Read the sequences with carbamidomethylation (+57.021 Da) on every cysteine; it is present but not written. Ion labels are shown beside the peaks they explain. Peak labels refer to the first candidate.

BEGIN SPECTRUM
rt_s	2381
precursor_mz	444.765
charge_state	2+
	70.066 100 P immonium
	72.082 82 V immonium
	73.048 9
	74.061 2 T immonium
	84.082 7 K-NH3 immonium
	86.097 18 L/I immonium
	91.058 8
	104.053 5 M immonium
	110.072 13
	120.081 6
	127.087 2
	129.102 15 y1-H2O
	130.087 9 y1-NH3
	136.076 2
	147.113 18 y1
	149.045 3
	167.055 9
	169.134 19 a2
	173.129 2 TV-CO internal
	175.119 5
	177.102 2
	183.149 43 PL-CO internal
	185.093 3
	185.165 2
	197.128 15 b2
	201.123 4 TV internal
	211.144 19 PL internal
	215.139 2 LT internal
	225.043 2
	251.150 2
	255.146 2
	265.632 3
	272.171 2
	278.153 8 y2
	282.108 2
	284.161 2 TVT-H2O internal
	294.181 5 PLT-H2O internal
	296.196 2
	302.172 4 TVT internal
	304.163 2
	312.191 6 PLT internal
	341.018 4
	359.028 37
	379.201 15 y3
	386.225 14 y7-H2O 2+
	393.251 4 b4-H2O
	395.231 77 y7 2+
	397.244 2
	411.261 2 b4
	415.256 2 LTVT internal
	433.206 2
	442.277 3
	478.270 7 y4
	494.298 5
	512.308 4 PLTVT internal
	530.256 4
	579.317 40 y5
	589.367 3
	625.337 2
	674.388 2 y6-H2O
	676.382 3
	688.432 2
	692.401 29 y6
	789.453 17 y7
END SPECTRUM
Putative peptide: VPLTVTMK
How sure: 0.99
PTMs: none; Matched intensity: 80%; Source protein: Uncharacterized protein (MXAN_4150, Q1D4U8)

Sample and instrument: The analysed material came from Myxococcus xanthus DK 1622. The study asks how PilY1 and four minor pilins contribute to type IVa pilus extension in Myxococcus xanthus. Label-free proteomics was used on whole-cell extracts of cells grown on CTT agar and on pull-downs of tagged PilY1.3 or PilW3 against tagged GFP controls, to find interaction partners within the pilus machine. The sample: strain: DK1622 derivative. Digestion of the proteins employed trypsin. The measurements were made on Q Exactive.